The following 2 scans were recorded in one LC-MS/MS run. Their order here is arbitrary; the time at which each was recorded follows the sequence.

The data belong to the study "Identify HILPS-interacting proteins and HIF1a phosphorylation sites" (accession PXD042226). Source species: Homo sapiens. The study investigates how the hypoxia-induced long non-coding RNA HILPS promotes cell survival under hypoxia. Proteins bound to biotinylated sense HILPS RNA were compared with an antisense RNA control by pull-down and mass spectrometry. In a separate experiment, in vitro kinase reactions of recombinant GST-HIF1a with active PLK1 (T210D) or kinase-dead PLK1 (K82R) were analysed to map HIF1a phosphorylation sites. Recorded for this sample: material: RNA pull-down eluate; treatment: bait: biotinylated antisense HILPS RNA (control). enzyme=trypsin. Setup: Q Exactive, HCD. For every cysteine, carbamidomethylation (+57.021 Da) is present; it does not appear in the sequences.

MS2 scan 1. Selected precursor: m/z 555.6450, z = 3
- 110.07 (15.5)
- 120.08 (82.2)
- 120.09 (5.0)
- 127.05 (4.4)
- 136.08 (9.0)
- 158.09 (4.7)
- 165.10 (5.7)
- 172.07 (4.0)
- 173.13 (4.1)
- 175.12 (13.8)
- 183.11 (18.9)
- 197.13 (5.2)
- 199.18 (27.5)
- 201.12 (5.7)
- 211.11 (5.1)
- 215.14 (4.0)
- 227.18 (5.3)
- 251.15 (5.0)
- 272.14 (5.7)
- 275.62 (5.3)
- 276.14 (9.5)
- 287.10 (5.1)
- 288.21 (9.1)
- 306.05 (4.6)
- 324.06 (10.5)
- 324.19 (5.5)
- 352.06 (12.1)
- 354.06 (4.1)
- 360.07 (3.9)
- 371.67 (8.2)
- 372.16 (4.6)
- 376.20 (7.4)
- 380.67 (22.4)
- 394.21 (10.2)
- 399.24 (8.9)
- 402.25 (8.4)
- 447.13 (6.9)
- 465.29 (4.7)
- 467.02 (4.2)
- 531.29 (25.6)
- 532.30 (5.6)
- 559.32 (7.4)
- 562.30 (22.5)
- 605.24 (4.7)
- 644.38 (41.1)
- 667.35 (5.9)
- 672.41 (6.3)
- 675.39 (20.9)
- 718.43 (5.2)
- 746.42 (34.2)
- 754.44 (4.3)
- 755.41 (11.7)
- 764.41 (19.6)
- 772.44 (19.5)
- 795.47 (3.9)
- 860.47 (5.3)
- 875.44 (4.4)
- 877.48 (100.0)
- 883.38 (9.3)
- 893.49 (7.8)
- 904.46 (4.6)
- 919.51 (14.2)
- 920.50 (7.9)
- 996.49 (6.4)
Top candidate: HLE[+14.0157]PALAFQLELNR
Confidence: fairly high
Fragment ions: immonium H 110.07 | immonium F 120.08 | y1-17 158.09 | y1 175.12 | b2 251.15 | y2-17 272.14 | internal FQ 276.14 | b3-18 376.20 | b3 394.21 | y3 402.25 | y4 531.29 | b5 562.30 | y5 644.38 | b6 675.39 | a7 718.43 | b7 746.42 | y6-17 755.41 | y6 772.44 | b8 893.49 | y7 919.51
tR = 93.4 min

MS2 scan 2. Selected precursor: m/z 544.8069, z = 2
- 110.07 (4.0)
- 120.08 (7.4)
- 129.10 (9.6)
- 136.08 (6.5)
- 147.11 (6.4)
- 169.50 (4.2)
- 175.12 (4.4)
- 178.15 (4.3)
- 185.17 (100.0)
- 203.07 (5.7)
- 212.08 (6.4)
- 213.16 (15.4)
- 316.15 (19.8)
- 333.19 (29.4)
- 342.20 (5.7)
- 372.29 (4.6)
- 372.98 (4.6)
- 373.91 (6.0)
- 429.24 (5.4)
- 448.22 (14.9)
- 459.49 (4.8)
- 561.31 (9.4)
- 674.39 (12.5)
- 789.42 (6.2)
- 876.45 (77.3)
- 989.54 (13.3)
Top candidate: VISDILDWK
Confidence: high
Fragment ions: y1-18 129.10 | y1 147.11 | a2 185.17 | internal SD 203.07 | b2 213.16 | internal ISD 316.15 | y2 333.19 | internal DIL 342.20 | internal ISDI 429.24 | y3 448.22 | y4 561.31 | y5 674.39 | y6 789.42 | y7 876.45 | y8 989.54
tR = 98.9 min